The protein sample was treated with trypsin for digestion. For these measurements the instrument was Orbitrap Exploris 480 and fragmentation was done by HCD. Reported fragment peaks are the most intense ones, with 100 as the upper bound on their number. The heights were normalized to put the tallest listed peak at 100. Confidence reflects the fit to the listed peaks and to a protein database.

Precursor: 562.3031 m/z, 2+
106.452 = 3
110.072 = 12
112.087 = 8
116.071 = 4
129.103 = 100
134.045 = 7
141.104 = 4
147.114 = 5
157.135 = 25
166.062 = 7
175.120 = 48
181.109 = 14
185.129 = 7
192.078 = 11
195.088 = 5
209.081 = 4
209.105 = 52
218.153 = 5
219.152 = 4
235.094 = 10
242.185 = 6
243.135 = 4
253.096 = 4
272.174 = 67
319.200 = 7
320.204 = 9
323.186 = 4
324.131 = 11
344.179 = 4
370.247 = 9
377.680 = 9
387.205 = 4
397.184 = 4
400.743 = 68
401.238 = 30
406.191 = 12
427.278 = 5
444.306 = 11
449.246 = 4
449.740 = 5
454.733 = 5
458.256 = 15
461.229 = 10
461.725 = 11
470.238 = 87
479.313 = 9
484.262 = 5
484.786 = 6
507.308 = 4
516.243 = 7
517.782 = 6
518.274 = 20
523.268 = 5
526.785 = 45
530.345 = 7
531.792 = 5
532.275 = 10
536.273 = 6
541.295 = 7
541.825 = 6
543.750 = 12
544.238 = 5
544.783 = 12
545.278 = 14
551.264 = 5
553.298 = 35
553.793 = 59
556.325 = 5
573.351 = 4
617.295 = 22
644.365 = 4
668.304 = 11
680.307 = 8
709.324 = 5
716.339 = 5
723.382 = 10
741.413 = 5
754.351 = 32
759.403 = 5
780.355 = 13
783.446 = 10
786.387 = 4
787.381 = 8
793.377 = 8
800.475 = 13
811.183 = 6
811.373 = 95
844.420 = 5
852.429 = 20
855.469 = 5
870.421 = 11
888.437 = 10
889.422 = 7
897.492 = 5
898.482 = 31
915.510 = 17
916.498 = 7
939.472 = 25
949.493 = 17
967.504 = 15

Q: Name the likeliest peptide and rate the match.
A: AHDNLELRR 99%

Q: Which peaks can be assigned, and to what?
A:
175.120,y(1)
444.306,y(3)
573.351,y(4)
800.475,y(6)
400.743,y(6)++
915.510,y(7)
458.256,y(7)++
526.785,y(8)++
209.105,b(2)
324.131,b(3)
551.264,b(5)
680.307,b(6)
793.377,b(7)
949.493,b(8)
427.278,y(3)-NH3
556.325,y(4)-NH3
783.446,y(6)-NH3
897.492,y(7)-H2O
898.482,y(7)-NH3
449.246,y(7)-H2O++
449.740,y(7)-NH3++
517.782,y(8)-H2O++
518.274,y(8)-NH3++
181.109,a(2)
523.268,a(5)
553.298,prec-H2O++
553.793,prec-NH3++
110.072,Imm-H
112.087,Imm-R-NH3

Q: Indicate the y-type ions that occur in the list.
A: y1, y3, y4, y6, y7 and y8.

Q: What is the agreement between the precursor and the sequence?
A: Taking 562.3020 as the calculated m/z, the error equals +2.0 ppm.

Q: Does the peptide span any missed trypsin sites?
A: Cleavage did not occur after R8; the total is 1.

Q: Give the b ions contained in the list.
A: b2, b3, b5, b6, b7 and b8.